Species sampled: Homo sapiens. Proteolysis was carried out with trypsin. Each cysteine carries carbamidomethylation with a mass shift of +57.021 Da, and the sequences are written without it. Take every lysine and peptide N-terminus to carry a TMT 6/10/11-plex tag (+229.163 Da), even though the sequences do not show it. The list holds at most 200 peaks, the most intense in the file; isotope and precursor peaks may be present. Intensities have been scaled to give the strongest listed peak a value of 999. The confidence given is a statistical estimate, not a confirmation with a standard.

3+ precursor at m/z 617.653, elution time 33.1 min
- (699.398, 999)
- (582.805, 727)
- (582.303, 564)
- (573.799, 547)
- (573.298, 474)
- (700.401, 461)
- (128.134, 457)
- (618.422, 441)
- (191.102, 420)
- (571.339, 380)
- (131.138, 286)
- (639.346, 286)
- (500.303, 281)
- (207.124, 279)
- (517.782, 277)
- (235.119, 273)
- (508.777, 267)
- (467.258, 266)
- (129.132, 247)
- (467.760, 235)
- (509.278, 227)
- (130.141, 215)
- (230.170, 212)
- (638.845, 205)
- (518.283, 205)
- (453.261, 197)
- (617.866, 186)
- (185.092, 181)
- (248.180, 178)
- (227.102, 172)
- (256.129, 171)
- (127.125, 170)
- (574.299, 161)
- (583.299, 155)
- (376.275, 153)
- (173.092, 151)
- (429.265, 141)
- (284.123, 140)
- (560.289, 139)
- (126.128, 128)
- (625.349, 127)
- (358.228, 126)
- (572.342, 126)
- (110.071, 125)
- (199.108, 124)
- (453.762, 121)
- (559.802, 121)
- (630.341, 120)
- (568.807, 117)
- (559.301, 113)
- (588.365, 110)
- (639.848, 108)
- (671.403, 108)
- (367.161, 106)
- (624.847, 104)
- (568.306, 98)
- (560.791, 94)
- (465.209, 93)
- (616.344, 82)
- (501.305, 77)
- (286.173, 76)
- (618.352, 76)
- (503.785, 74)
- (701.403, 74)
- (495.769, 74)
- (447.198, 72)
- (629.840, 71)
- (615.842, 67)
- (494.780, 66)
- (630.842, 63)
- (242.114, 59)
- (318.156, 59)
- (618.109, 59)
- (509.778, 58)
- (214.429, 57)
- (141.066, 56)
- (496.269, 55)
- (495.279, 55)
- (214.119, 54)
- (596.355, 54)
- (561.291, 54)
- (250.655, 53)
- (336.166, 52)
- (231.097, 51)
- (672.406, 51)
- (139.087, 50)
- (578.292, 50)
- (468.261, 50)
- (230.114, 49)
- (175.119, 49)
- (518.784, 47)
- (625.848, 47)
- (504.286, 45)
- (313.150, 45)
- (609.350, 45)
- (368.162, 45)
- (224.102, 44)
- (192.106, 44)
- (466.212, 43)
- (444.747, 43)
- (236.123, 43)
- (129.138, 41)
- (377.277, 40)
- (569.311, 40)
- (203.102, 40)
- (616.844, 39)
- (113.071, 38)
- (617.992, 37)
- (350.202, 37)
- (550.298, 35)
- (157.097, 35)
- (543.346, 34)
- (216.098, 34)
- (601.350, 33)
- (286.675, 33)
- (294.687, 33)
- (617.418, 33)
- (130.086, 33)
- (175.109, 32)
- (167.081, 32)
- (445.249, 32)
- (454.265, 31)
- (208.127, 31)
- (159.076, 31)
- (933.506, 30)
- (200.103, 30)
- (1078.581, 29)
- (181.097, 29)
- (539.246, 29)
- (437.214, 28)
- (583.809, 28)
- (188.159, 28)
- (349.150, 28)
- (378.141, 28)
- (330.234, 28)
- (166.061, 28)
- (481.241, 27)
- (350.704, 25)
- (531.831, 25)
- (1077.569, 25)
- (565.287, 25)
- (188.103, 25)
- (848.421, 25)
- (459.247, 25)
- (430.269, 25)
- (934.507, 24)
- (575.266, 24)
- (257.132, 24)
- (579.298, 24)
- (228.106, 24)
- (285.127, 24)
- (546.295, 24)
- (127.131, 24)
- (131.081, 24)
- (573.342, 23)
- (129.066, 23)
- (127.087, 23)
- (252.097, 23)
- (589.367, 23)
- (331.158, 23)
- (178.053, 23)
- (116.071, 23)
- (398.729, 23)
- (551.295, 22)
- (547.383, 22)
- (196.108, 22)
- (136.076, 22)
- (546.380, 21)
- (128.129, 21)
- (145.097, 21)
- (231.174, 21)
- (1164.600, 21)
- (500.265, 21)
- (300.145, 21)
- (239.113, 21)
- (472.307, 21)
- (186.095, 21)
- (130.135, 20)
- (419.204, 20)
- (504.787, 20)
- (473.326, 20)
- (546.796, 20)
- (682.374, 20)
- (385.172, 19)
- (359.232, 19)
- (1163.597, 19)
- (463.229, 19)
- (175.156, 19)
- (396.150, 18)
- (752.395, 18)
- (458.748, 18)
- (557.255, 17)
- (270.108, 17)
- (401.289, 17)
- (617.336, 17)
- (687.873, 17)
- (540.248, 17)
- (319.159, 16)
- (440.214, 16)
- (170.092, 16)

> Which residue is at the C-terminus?
Alanine, A.

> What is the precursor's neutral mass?
1849.937 Da, calculated as (m/z − 1.00728) × 3.

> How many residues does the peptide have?
16 amino acid residues.

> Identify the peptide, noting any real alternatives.
QAAAQPHTEIPEGTTA
Assignment confidence: 99%

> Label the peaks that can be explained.
110.07 -> imm. H | 126.13 -> reporter | 127.13 -> reporter | 127.13 -> reporter | 128.13 -> reporter | 128.13 -> reporter | 129.13 -> reporter | 129.14 -> reporter | 130.14 -> reporter | 130.14 -> reporter | 131.08 -> internal GT-28 | 131.14 -> reporter | 141.07 -> internal GT-18 | 159.08 -> internal GT | 173.09 -> y2-18 | 175.11 -> internal TT-28 | 185.09 -> internal TT-18 | 186.10 -> internal TT-18 iso1 | 191.10 -> y2 | 192.11 -> y2 iso1 | 199.11 -> internal PE-28 | 200.10 -> internal AQ | 203.10 -> internal TT | 207.12 -> internal PH-28 | 208.13 -> internal PH-28 iso1 | 214.12 -> internal AAA | 227.10 -> internal PE | 228.11 -> internal PE iso1 | 230.17 -> tag ion | 231.10 -> internal TE | 231.17 -> tag ion iso1 | 235.12 -> internal PH | 236.12 -> internal PH iso1 | 239.11 -> internal HT | 284.12 -> internal PEG | 285.13 -> internal PEG iso1 | 318.16 -> internal PHT-18 | 319.16 -> internal PHT-18 iso1 | 330.23 -> a1 | 331.16 -> y4-18 | 336.17 -> internal PHT | 358.23 -> b1 | 359.23 -> b1 iso1 | 385.17 -> internal PEGT | 429.27 -> b2 | 430.27 -> b2 iso1 | 458.75 -> b7-17^2 | 465.21 -> internal PHTE | 466.21 -> internal PHTE iso1 | 467.26 -> b7^2 | 467.76 -> b7^2 iso1 | 468.26 -> b7^2 iso2 | 472.31 -> a3 | 481.24 -> internal HTEI | 500.30 -> b3 | 501.31 -> b3 iso1 | 508.78 -> b8-18^2 | 509.28 -> b8-18^2 iso1 | 509.78 -> b8-18^2 iso2 | 517.78 -> b8^2 | 518.28 -> b8^2 iso1 | 518.78 -> b8^2 iso2 | 543.35 -> a4 | 557.26 -> y6-18 | 571.34 -> b4 | 572.34 -> b4 iso1 | 573.30 -> b9-18^2 | 573.34 -> b4 iso2 | 573.80 -> b9-18^2 iso1 | 574.30 -> b9-18^2 iso2 | 575.27 -> y6 | 578.29 -> internal PHTEI | 579.30 -> internal PHTEI iso1 | 582.30 -> b9^2 | 582.81 -> b9^2 iso1 | 629.84 -> b10-18^2 | 638.85 -> b10^2 | 639.35 -> b10^2 iso1 | 639.85 -> b10^2 iso2 | 671.40 -> a5 | 672.41 -> a5 iso1 | 682.37 -> b5-17 | 699.40 -> b5 | 700.40 -> b5 iso1 | 701.40 -> b5 iso2 | 933.51 -> b7 | 934.51 -> b7 iso1 | 1163.60 -> b9 | 1164.60 -> b9 iso1

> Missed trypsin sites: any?
No missed sites.

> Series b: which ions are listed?
b1, b2, b3, b4, b5, b7, b8, b9 and b10.